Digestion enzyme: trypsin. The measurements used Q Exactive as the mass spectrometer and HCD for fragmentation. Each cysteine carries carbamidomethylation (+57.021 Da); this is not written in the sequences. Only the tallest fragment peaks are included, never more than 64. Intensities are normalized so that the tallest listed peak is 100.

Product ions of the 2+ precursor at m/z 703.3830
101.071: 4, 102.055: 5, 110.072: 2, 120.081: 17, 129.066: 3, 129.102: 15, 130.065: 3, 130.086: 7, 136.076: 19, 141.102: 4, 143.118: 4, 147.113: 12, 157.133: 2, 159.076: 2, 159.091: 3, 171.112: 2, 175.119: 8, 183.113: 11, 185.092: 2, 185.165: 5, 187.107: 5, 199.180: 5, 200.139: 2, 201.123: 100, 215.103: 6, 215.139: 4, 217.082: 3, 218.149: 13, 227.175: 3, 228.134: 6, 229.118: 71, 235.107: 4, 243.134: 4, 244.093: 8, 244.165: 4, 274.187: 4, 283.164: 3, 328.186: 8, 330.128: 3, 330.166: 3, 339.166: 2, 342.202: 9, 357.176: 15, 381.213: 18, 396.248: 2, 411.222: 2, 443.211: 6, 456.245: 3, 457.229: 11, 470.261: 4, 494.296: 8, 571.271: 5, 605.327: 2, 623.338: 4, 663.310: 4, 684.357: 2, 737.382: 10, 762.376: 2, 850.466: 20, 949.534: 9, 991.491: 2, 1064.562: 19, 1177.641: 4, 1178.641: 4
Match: DLIDVLNELYAK
P(correct): 99%
Mods: none
Chemical formula: C64H104N14O21
Calculated mass: 1404.7500 Da
Share of listed intensity explained: 79%
Backbone bonds with an ion: 10 of 11
Order not fixed by the main ion series: D1-L2
Fragment annotation:
| m/z | ion |
|---|---|
| 147.113 | y1 +K |
| 218.149 | y2 +A |
| 381.213 | y3 +Y |
| 494.296 | y4 +L |
| 623.338 | y5 +E |
| 737.382 | y6 +N |
| 850.466 | y7 +L |
| 949.534 | y8 +V |
| 1064.562 | y9 +D |
| 1177.641 | y10 +I |
| 229.118 | b2 +DL |
| 342.202 | b3 +I |
| 457.229 | b4 +D |
| 129.102 | y1-H2O |
| 130.086 | y1-NH3 |
| 200.139 | y2-H2O |
| 605.327 | y5-H2O |
| 201.123 | a2 |
| 187.107 | internal-DV-CO |
| 199.180 | internal-LI-CO |
| 215.103 | internal-DV |
| 215.139 | internal-EL-CO |
| 227.175 | internal-LI |
| 228.134 | internal-LN |
| 235.107 | internal-YA |
| 243.134 | internal-EL |
| 244.093 | internal-NE |
| 328.186 | internal-IDV |
| 339.166 | internal-LNE-H2O |
| 357.176 | internal-LNE |
| 456.245 | internal-VLNE |
| 470.261 | internal-LNEL |
| 102.055 | immonium E |
| 136.076 | immonium Y |
| 1178.641 | y10 M+1 |